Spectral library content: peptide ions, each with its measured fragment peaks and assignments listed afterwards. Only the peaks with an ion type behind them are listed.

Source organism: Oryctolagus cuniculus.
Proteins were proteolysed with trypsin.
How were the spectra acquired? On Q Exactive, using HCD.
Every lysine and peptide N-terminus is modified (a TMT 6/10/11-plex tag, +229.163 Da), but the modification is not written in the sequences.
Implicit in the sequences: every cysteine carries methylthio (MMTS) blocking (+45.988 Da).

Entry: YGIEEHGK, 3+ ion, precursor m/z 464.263
102.055	248	imm(E)
110.072	999	imm(H)
136.076	85	imm(Y)
230.170	296	tag ion
285.681	196	y3 2+
376.276	87	y1
393.233	60	b1
433.297	681	y2
450.256	239	b2
535.342	115	a3
563.339	162	b3
570.358	136	y3
664.386	65	a4
692.383	265	b4
How sure: 99%

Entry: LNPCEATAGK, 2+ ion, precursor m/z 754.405
212.103	28	int NP
219.062	19	int PC-CO
230.170	999	tag ion
247.056	40	int PC
315.259	267	a1
343.254	357	b1
376.099	33	int PCE
376.276	121	y1
429.302	135	a2
433.297	174	y2
457.297	350	b2
490.143	21	int NPCE
504.334	144	y3
554.349	23	b3
605.383	130	y4
675.351	23	a4
676.419	137	y5
703.346	28	b4
745.889	29	precursor-NH3 2+
804.392	33	a5
805.460	56	y6
832.389	99	b5
903.424	61	b6
954.456	50	y7
1004.474	39	b7
1051.511	197	y8
1132.529	24	b9
1148.529	23	y9-NH3
1165.553	87	y9
How sure: 99%